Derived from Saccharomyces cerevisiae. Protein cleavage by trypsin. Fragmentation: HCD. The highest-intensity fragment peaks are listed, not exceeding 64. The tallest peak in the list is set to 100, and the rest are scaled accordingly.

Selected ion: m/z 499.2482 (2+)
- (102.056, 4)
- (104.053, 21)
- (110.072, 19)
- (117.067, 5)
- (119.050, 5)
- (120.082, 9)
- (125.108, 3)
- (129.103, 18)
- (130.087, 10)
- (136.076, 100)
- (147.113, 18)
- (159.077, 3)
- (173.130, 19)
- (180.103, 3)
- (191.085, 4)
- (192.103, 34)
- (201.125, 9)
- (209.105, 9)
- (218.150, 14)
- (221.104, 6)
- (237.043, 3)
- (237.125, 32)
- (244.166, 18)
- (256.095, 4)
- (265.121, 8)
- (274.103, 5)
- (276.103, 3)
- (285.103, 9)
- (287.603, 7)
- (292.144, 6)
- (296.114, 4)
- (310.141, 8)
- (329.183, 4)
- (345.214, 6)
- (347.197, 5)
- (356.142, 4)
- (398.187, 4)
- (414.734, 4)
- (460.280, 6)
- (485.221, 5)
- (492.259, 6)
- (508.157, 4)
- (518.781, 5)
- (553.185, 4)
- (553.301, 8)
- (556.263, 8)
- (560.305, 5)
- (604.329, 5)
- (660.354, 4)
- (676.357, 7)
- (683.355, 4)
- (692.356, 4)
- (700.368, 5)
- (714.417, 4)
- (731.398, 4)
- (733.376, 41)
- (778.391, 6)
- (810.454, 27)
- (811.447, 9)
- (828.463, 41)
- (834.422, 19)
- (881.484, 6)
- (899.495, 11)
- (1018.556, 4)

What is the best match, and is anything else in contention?
YTGSELEAK - 0.99

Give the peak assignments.
147.113 -> y1, 218.150 -> y2, 347.197 -> y3, 460.280 -> y4, 676.357 -> y6, 733.376 -> y7, 834.422 -> y8, 265.121 -> b2, 129.103 -> y1-H2O, 130.087 -> y1-NH3, 201.125 -> y2-NH3, 329.183 -> y3-H2O, 237.125 -> a2, 256.095 -> int(GSE-H2O), 274.103 -> int(GSE), 102.056 -> imm. E, 136.076 -> imm. Y